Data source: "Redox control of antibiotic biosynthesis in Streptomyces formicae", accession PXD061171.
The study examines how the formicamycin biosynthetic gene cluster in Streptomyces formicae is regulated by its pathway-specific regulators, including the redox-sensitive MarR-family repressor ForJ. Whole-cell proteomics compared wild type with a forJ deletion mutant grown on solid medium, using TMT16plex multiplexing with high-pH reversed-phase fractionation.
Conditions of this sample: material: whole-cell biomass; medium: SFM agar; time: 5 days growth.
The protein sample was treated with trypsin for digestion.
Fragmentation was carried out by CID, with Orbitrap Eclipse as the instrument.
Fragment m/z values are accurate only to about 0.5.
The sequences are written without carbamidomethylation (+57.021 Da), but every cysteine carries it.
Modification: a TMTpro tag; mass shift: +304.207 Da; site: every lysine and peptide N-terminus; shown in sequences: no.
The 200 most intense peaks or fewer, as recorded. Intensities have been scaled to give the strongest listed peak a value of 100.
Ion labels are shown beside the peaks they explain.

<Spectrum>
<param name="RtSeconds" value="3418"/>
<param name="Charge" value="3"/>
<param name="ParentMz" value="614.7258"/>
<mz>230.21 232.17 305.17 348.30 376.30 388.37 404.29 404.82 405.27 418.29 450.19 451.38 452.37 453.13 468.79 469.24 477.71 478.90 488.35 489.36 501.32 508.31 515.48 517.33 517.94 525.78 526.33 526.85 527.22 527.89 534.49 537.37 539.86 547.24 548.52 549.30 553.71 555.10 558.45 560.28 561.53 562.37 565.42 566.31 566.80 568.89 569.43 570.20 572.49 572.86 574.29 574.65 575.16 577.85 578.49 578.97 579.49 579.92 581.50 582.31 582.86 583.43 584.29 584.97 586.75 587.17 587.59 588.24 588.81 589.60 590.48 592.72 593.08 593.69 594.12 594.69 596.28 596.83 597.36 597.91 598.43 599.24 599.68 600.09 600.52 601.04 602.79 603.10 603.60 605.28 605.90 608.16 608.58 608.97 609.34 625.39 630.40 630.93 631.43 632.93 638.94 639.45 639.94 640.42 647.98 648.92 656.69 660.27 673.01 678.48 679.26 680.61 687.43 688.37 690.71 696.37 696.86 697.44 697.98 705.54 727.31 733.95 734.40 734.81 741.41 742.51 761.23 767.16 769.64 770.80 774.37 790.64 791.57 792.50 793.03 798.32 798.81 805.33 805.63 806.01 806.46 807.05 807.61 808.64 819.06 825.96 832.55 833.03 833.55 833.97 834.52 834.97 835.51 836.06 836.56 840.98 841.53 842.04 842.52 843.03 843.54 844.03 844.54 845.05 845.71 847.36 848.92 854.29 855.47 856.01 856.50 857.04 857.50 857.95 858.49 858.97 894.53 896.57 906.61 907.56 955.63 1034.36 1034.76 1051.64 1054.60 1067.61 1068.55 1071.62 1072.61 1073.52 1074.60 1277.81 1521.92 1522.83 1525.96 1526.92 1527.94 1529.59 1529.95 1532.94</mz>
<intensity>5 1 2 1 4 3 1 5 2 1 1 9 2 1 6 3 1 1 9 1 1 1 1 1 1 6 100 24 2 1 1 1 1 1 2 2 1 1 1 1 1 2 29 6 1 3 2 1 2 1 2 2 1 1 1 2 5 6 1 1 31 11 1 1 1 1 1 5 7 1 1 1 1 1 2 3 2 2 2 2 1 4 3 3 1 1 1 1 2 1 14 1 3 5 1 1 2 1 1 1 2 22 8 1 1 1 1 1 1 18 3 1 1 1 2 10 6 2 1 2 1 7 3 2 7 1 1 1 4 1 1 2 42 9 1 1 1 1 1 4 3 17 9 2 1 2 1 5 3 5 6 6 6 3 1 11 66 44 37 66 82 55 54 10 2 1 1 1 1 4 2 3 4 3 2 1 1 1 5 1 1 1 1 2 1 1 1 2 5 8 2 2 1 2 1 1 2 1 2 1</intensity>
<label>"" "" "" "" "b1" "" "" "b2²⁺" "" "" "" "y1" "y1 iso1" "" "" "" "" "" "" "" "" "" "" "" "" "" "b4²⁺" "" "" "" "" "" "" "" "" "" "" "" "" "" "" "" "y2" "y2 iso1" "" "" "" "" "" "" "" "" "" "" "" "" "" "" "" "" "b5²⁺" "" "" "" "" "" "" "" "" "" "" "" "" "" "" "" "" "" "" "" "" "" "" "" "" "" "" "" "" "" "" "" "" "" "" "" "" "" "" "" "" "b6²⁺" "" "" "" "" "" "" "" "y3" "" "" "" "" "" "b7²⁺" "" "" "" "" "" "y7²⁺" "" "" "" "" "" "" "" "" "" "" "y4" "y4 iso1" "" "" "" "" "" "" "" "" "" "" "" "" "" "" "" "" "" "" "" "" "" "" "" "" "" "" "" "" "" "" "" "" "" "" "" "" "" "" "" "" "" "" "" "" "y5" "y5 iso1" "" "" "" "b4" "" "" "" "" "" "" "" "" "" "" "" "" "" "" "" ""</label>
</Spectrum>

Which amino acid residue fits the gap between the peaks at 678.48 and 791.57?
A gap of 113.09 fits leucine or isoleucine (L/I), residue mass 113.08.

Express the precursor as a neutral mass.
Mass (neutral) 1841.156 Da, computed as (m/z − 1.00728) × 3.

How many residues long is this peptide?
The peptide is 8 residues long.

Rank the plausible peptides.
AKQDIINK (99%)

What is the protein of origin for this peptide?
Multifunctional oxoglutarate decarboxylase/oxoglutarate dehydrogenase thiamine pyrophosphate-binding subunit/dihydrolipoyllysine-residue succinyltransferase subunit (J4032_06885, A0ABY3WLB5), residues 677 to 684; number of other genes with the same peptide: 1.